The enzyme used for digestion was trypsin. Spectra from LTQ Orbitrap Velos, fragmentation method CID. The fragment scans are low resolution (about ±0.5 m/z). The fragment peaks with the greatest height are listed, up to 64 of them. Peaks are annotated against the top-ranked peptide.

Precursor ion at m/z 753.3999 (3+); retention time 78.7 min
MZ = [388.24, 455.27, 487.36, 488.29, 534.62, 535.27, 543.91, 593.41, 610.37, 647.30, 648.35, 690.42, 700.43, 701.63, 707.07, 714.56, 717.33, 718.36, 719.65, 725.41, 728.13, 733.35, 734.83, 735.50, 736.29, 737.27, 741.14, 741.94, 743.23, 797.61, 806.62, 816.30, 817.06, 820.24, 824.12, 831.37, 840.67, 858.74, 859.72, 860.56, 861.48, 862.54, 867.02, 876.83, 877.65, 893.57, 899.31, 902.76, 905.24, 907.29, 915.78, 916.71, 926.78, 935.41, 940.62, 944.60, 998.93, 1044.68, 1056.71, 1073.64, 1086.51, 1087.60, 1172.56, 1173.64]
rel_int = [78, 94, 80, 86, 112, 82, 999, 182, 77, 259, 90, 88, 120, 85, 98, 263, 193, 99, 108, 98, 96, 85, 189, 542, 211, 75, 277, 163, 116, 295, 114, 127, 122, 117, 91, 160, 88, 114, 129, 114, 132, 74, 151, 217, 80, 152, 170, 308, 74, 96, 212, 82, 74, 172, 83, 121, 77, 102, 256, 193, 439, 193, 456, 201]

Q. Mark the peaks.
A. {"y5": 647.30, "y7": 861.48, "y9": 1086.51, "y9 2+": 543.91, "y10 2+": 593.41, "y12 2+": 714.56, "y14 2+": 816.30, "y15 2+": 867.02, "y16 2+": 902.76, "y19 2+": 1044.68, "b5": 455.27, "b9": 831.37, "b12": 1172.56, "b16 2+": 806.62, "b20 2+": 1056.71, "b7-NH3": 610.37, "y5 iso1": 648.35, "y7 iso1": 862.54, "y9 iso1": 1087.60, "b12 iso1": 1173.64}

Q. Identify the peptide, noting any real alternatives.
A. GIANVATGFLEVPQTIGQEWK
Match confidence: confident, 99%
Also possible: none

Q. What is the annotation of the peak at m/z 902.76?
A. That peak, m/z 902.76, is y16 2+: the last 16 residues (ATGFLEVPQTIGQEWK), charge 2+.

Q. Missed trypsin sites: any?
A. No site was missed.

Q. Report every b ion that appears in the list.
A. b5, b9, b12, b16 and b20.